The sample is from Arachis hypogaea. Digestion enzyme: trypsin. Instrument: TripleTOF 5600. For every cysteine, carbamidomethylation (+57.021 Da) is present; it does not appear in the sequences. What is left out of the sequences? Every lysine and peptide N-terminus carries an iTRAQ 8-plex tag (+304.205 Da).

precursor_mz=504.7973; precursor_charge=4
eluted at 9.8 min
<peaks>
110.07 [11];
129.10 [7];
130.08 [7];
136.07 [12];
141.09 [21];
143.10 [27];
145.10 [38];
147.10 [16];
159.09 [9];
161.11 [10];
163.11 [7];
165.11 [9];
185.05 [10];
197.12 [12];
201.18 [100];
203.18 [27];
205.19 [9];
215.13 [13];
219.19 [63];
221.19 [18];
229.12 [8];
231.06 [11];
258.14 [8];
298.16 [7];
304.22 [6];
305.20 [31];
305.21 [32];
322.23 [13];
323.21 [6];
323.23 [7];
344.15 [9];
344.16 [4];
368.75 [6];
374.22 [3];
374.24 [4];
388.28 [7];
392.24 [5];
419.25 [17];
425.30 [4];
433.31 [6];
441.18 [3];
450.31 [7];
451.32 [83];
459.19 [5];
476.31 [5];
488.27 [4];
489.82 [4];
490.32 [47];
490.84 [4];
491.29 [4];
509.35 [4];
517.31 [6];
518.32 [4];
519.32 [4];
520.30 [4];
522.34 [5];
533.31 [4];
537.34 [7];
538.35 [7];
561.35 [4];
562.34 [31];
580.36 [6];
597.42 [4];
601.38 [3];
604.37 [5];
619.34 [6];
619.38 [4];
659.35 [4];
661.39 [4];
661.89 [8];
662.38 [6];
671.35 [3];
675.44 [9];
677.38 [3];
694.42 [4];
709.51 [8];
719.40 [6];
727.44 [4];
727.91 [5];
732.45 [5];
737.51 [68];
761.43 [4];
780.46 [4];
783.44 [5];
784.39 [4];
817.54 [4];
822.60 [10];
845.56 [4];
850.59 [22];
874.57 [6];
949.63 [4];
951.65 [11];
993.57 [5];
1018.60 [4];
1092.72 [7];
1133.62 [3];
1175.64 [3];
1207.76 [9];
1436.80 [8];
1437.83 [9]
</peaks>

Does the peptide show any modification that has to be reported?
Nope.

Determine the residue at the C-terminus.
The residue is lysine (K).

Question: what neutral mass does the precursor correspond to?
2015.160 Da, obtained as 4 × (m/z − 1.00728).

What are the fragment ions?
451.32 is y(1) | 737.51 is b(1) | 850.59 is b(2) | 490.32 is b(3)²⁺ | 1092.72 is b(4) | 1207.76 is b(5) | 661.89 is b(6)²⁺ | 1437.83 is b(7) | 719.40 is b(7)²⁺ | 783.44 is b(8)²⁺ | 562.34 is y(2)-NH3 | 677.38 is y(3)-NH3 | 538.35 is b(4)-NH3²⁺ | 709.51 is a(1) | 822.60 is a(2) | 951.65 is a(3)

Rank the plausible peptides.
KLEIDDDQK, confident

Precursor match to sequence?
Computed m/z 504.7990, giving -3.3 ppm error.

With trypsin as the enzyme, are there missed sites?
After K1; 1 in total.

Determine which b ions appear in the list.
b1, b2, b3, b4, b5, b6, b7 and b8.